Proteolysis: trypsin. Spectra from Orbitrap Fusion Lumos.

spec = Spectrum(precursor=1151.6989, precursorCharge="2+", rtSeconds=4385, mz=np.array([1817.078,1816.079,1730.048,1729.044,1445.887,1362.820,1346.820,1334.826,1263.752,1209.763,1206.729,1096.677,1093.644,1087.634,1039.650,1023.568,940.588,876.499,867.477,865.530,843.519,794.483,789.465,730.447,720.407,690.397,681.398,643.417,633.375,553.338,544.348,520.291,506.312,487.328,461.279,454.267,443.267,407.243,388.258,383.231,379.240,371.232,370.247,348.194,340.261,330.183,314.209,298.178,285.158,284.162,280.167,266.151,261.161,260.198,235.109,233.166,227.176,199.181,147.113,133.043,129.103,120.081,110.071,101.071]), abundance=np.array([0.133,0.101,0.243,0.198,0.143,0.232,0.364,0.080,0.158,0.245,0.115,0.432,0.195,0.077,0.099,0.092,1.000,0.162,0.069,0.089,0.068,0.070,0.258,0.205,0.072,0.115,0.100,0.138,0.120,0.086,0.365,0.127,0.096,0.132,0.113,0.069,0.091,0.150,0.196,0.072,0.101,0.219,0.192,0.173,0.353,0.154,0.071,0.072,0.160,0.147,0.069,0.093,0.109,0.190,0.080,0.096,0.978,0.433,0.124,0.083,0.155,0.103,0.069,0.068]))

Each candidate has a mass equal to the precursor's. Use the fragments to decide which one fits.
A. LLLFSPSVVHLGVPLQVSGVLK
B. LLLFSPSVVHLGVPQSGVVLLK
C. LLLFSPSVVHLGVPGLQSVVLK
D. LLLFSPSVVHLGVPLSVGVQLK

Choice D, LLLFSPSVVHLGVPLSVGVQLK.

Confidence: 99%
Fragment ions: 147.113 [y1+], 260.198 [y2+], 388.258 [y3+], 544.348 [y5+], 643.417 [y6+], 730.447 [y7+], 940.588 [y9+], 1039.650 [y10+], 1096.677 [y11+], 1209.763 [y12+], 1346.820 [y13+], 1445.887 [y14+], 1729.044 [y17+], 227.176 [b2+], 340.261 [b3+], 487.328 [b4+], 1093.644 [b10+], 1206.729 [b11+], 1263.752 [b12+], 1362.820 [b13+], 1816.079 [b18+], 129.103 [y1-H2O+], 370.247 [y3-H2O+], 371.232 [y3-NH3+], 199.181 [a2+], 1334.826 [a13+], 233.166 [int. LF-CO], 235.109 [int. FS], 261.161 [int. LF], 266.151 [int. PSV-H2O], 280.167 [int. PLS-H2O], 284.162 [int. PSV], 285.158 [int. GVQ], 298.178 [int. PLS], 330.183 [int. LFS-H2O], 348.194 [int. LFS], 383.231 [int. PSVV], 407.243 [int. VHLG], 454.267 [int. PLSVG], 461.279 [int. LLFS], 520.291 [int. PSVVH], 553.338 [int. PLSVGV], 633.375 [int. PSVVHL], 101.071 [Q immonium], 110.071 [H immonium], 120.081 [F immonium], 1730.048 [y17+ iso1], 1817.078 [b18+ iso1]